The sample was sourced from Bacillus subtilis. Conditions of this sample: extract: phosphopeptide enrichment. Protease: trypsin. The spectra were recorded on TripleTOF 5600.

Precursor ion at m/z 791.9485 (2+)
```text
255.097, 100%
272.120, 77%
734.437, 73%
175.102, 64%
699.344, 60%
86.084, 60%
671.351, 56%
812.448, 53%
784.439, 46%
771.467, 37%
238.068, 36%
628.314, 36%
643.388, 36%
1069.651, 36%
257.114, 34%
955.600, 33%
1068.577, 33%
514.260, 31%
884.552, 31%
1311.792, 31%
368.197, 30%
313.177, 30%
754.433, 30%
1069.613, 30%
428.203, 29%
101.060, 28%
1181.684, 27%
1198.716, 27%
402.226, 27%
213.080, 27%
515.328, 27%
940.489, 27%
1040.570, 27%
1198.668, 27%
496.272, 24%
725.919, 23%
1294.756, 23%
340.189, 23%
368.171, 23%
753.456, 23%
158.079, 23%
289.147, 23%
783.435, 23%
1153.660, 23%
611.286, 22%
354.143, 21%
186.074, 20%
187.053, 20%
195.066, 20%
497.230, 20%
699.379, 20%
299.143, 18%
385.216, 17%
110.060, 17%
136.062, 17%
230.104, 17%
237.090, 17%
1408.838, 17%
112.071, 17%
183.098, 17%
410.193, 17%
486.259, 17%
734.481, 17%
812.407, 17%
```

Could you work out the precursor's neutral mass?
With 1.00728 as the proton mass, (m/z − 1.00728) × 2 = 1581.882 Da.

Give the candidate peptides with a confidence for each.
DRLENAIQQLINR
Assignment confidence: highly likely, 95%

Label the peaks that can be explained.
* 734.437 = y12++
* 699.344 = b6
* 671.351 = a6
* 628.314 = b5
* 643.388 = y5
* 514.260 = b4
* 368.197 = b3-NH3
* 754.433 = y6-NH3
* 1069.613 = y9
* 515.328 = y4
* 940.489 = b8
* 1198.668 = y10
* 725.919 = y12-NH3++
* 783.435 = parent-NH3++
* 611.286 = b5-NH3
* 497.230 = b4-NH3
* 385.216 = b3

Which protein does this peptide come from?
Surfactin synthase subunit 2 (srfAB, Q04747), residues 1095 to 1107.

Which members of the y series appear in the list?
y4, y5, y9, y10 and y12.

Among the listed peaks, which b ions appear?
b3, b4, b5, b6 and b8.